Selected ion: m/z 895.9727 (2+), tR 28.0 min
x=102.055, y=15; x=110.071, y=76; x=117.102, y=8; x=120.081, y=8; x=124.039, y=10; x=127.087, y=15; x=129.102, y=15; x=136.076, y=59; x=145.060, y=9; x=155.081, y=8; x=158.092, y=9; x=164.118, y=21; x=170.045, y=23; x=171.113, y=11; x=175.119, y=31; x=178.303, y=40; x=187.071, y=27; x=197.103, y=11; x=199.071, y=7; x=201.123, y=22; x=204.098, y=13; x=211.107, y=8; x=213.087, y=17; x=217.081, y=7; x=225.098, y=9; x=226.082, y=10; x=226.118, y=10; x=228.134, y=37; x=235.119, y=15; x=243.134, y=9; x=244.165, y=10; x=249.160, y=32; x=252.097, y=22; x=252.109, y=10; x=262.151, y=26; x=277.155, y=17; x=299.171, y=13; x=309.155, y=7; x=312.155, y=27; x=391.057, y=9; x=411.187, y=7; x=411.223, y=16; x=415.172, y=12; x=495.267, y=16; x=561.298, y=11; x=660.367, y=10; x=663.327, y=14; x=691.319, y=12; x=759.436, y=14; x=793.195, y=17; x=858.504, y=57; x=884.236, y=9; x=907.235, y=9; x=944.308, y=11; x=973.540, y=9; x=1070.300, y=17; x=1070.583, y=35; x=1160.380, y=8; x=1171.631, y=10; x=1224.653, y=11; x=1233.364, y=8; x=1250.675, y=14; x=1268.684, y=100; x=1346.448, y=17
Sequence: VQASHPTPDVVVGLESR (99%)
Modified residues: none
Elemental formula: C77H127N23O26
Calculated monoisotopic mass: 1789.9323 Da
Protein match: Adenine phosphoribosyltransferase (O3P69_006811, A0AAW0U1Y5)
Species: Scylla paramamosain
Precursor neutral mass: 1789.931 Da
Peaks accounted for:
175.119 → y1+
262.151 → y2+
561.298 → y5+
660.367 → y6+
759.436 → y7+
858.504 → y8+
973.540 → y9+
1070.583 → y10+
1171.631 → y11+
1268.684 → y12+
228.134 → b2+
299.171 → b3+
158.092 → y1-NH3+
1250.675 → y12-H2O+
211.107 → b2-NH3+
312.155 → int PDV
411.187 → int PTPD
411.223 → int PDVV
102.055 → Imm-E
110.071 → Imm-H

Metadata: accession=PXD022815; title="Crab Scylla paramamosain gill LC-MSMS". The origin of the sample is Scylla paramamosain. Gill proteins extracted with 8 M urea and sonication, cleaned up, separated by SDS-PAGE in five fractions, in-gel trypsin digestion, fractions pooled; C18 nanoLC with 194 min gradient on Orbitrap Fusion Lumos, DDA HCD; MaxQuant LFQ. enzyme=trypsin. MS2 spectra: HCD, acquired on Orbitrap Fusion Lumos.